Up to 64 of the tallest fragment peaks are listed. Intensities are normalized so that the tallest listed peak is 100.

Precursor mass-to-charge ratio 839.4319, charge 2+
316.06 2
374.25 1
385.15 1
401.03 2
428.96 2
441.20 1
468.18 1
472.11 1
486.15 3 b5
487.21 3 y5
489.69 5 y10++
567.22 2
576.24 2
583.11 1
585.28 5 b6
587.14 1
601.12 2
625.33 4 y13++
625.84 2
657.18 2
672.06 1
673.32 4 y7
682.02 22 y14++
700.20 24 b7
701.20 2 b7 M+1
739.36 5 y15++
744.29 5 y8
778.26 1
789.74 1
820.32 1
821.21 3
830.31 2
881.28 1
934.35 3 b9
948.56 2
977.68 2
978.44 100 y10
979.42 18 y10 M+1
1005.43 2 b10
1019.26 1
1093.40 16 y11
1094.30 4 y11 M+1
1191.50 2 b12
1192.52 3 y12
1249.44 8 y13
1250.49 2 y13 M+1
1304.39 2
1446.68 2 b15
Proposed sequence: VTDIGVDPHAGEIAAGR (very high)
Modifications: none
Precursor mass error: +0.6 ppm
Intensity explained: 85%
Cleavages seen: 10 of 16
Neutral mass: 1676.849 Da
Residues whose order the peaks leave open: V1-T2, P8-H9, G11-E12, I13-A15, G16-R17

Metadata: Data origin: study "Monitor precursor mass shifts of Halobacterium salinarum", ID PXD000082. Species listed for the study: Halobacterium salinarum and Homo sapiens. Sample details: strain: NRC-1; material: gas vesicle-depleted cell lysate; medium: complex Halobacterium medium with trace metals (CM+). Digestion: trypsin. Fragmentation: CID; instrument: LTQ Orbitrap. Fragment m/z values are accurate only to about 0.5.